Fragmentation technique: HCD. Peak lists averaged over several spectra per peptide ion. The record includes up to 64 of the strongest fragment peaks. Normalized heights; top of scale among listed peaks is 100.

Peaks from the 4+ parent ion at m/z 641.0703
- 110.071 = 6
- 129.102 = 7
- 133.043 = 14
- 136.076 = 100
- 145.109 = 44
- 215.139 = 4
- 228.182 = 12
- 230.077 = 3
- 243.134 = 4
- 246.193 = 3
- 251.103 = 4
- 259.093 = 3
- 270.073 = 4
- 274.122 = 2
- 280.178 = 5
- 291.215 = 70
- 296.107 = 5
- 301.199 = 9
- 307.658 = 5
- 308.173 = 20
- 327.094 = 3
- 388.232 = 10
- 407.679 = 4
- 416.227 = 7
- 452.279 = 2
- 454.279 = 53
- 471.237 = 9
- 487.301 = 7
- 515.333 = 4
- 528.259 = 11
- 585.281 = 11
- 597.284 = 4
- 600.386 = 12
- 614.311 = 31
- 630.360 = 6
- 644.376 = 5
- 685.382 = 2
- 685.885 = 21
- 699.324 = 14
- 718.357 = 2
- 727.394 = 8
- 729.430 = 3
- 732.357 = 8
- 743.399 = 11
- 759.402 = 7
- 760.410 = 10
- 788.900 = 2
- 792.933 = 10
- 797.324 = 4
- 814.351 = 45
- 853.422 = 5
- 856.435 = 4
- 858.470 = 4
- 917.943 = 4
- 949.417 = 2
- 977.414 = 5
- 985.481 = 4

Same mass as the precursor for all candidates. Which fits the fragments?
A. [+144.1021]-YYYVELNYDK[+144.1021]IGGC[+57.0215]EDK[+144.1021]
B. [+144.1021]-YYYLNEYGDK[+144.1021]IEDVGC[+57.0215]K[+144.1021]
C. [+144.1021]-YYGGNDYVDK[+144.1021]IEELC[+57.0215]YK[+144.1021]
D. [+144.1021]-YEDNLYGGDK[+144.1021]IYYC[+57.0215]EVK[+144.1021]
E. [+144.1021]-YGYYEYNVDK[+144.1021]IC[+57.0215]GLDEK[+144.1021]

[+144.1021]-YYGGNDYVDK[+144.1021]IEELC[+57.0215]YK[+144.1021], choice C. Tally of matched b and y ions: 3 for A, 3 for B, 21 for C, 2 for D and 3 for E.

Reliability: 99%
Labelled peaks: 291.215: y1 | 454.279: y2 | 614.311: y3 | 307.658: y3++ | 727.394: y4 | 856.435: y5 | 985.481: y6 | 685.885: y8++ | 743.399: y9++ | 792.933: y10++ | 308.173: b1 | 471.237: b2 | 528.259: b3 | 585.281: b4 | 699.324: b5 | 814.351: b6 | 977.414: b7 | 732.357: b10++ | 788.900: b11++ | 853.422: b12++ | 917.943: b13++ | 597.284: y3-NH3 | 797.324: b6-NH3 | 280.178: a1 | 949.417: a7 | 215.139: int(IE-CO) | 230.077: int(ND) | 243.134: int(IE) | 259.093: int(EE) | 274.122: int(LC[+57.0215]) | 388.232: int(DK[+144.1021]) | 487.301: int(VDK[+144.1021]) | 515.333: int(K[+144.1021]IE) | 600.386: int(VDK[+144.1021]I) | 630.360: int(DK[+144.1021]IE) | 644.376: int(K[+144.1021]IEE) | 133.043: Imm-C(cam) | 136.076: Imm-Y | 145.109: whole tag